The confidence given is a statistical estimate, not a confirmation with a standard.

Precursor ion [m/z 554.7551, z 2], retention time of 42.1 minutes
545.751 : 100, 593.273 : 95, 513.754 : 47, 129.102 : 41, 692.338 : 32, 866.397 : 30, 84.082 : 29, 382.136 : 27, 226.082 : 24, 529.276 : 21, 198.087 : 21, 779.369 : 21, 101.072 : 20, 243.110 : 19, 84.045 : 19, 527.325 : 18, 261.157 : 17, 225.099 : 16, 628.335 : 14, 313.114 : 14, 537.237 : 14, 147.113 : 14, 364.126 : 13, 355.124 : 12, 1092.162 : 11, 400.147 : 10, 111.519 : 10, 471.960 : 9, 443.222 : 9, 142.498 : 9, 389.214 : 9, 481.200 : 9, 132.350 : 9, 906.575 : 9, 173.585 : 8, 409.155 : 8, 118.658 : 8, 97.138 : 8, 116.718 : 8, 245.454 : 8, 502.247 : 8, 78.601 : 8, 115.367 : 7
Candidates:
1. QNSSVGM(ox)QNK	high, 99%
Calculated mass: 1107.4979 Da; Precursor mass error: -2.0 ppm; Intensity explained: 63%; Bonds covered: 7 of 9; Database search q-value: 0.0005; From protein: m7GpppN-mRNA hydrolase (DCP2, P53550); Protein positions: 605-614; Taxon: Saccharomyces cerevisiae; Order not fixed by the main ion series: Q1-N2, G6-M7
Fragment ions: parent-H2O^2+ (545.75), y5 (593.27), y1-H2O (129.10), y6 (692.34), y8 (866.40), imm K-NH3 (84.08), b2-NH3 (226.08), y5-CH4SO (529.28), y7 (779.37), a1 (101.07), b2 (243.11), imm Q-NH3 (84.05), y2 (261.16), b2-H2O (225.10), b3-NH3 (313.11), y1 (147.11), b4-NH3 (400.15), y3 (389.21)

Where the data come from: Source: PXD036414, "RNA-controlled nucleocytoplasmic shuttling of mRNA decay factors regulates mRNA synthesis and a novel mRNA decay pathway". The origin of the sample is Saccharomyces cerevisiae. Experimental condition: treatment: anti-FLAG pull-down (bait Xrn1-FLAG); extract: SDS-PAGE in-gel tryptic digest. Digest: trypsin. Fragmentation by HCD; spectra measured on Q Exactive.